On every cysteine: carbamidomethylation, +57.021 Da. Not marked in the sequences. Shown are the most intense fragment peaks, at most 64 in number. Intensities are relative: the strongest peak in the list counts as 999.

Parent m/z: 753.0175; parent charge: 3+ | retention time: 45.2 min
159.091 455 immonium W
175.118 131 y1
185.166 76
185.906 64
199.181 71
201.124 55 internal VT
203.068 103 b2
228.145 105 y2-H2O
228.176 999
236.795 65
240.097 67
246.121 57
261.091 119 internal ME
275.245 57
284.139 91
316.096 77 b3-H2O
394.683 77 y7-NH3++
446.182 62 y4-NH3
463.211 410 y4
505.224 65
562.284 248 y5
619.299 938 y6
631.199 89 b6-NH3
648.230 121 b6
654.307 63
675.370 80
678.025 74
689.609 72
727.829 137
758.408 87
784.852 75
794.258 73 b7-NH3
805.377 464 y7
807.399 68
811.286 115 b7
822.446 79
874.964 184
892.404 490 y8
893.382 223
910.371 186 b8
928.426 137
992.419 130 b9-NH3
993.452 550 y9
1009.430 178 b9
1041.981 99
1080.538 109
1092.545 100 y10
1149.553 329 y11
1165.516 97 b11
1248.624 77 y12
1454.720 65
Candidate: DSMENAYVVVGVTSWGVGCAR
Match confidence: 0.99
Modifications: only the fixed ones
Formula: C96H149N27O32S2
Theoretical neutral mass: 2256.0303 Da
Precursor error: +0.1 ppm
Intensity explained: 65%
Cleavages seen: 14 of 20
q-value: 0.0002
Protein: Acrosin (ACR, F6ZRT9)
Organism: Equus caballus
Order taken from the database: D1-S2, M3-A6, G18-A20

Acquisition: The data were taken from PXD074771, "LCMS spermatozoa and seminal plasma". Sample species: Equus caballus. Sample details: material: spermatozoa (semen pellet). For digestion, trypsin was used. Tandem mass spectra were obtained on Q Exactive HF by means of HCD fragmentation.